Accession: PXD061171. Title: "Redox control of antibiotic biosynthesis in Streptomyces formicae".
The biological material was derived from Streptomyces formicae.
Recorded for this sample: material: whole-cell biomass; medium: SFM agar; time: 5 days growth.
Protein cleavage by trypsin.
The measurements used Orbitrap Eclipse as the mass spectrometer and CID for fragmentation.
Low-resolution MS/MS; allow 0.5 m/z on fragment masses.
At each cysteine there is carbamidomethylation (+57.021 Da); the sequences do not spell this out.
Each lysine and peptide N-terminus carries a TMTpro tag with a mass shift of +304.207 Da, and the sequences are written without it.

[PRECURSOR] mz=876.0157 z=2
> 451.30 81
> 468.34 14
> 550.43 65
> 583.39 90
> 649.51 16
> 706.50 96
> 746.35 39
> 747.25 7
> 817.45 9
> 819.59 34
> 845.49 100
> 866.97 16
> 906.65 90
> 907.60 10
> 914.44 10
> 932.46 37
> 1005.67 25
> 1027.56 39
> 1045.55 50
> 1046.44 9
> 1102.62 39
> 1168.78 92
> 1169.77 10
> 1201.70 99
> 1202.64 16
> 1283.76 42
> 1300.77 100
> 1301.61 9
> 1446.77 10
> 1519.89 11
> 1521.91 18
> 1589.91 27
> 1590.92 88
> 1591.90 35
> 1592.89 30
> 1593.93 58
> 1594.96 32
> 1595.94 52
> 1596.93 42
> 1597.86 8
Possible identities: {"YDYVSLGVVK": 0.99}
Monoisotopic mass: 1750.0162 Da
Precursor mass error: +0.4 ppm
Cleavages seen: 9 of 9
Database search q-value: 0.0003
Taxon: Streptomyces formicae
Matched peaks:
ion	m/z
y_1	451.30
y_2	550.43
y_3	649.51
y_4	706.50
y_5	819.59
y_6	906.65
y_7	1005.67
y_8	1168.78
y_9	1283.76
b_1	468.34
b_2	583.39
b_3	746.35
b_4	845.49
b_5	932.46
b_6	1045.55
b_7	1102.62
b_8	1201.70
b_9	1300.77
b_5-H2O	914.44
b_6-H2O	1027.56
a_4	817.45
precursor-H2O 2+	866.97
b_3 M+1	747.25
y_6 M+1	907.60
b_6 M+1	1046.44
y_8 M+1	1169.77
b_8 M+1	1202.64
b_9 M+1	1301.61